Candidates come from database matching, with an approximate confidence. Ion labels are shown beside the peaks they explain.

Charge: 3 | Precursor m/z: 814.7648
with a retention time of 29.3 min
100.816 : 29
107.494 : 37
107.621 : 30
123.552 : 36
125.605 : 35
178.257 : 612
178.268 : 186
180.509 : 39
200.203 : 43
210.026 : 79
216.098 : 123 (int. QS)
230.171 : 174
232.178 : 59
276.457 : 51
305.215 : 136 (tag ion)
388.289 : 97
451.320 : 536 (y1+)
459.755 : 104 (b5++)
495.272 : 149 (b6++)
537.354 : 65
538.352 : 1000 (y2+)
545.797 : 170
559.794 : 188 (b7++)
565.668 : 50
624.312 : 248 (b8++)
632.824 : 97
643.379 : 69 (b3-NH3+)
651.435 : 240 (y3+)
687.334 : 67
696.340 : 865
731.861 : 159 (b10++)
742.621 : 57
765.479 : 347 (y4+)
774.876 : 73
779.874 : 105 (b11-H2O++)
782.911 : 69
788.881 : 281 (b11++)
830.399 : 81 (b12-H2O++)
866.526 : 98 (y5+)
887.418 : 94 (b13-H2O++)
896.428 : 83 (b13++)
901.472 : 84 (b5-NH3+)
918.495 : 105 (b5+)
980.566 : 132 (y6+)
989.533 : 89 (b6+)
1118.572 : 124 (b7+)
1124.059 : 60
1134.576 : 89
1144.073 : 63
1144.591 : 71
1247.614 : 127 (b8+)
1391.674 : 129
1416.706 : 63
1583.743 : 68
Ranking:
- (tmtpro)-RQAEEAEEQSNTNLSK(tmtpro)	99%
PTMs: a TMTpro tag on the N-terminus and a TMTpro tag on K16
Chemical formula: C88[13C]14H170N26[15N]4O38
Theoretical neutral mass: 2441.2643 Da
Error: +3.4 ppm
Cleavages seen: 10 of 15
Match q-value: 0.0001

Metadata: The biological material was derived from Mus musculus. The sample: material: heart. Enzyme: trypsin. Mass spectrometer: Orbitrap Fusion Lumos. Fragmentation method: HCD.